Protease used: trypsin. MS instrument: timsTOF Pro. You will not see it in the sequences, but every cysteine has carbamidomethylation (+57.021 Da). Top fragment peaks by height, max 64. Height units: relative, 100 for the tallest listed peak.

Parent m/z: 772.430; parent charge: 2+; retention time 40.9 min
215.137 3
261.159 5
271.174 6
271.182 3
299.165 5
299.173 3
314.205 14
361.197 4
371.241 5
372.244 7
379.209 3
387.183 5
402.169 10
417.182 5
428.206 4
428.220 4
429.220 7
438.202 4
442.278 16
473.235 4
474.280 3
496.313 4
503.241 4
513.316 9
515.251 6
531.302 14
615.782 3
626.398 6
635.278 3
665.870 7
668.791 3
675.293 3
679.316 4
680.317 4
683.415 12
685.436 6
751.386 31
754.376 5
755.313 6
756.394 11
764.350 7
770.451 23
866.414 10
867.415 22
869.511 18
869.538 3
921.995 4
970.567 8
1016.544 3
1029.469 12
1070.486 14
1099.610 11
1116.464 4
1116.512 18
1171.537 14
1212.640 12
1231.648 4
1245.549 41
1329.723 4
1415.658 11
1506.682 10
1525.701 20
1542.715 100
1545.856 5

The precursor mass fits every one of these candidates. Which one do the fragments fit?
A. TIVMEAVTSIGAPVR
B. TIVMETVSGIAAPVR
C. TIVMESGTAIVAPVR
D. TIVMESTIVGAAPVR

The answer is B.

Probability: 0.99
Matched peaks: y8 at 770.451, y9 at 869.511, y4 at 442.278, b3 at 314.205, y7 at 683.415, y12-H2O at 1212.640, y11 at 1099.610, b7-H2O at 756.394, y5 at 513.316, y10 at 970.567, y6 at 626.398, y3 at 371.241, y13 at 1329.723, b2 at 215.137
Another precursor seems to contribute: GAGIESYDGYGLWR (2+), giving b4 at 299.173, y2 at 361.197, y3 at 474.280, y4 at 531.302, y6 at 751.386, y7 at 866.414, y9 at 1116.512, y10 at 1245.549, y12 at 1415.658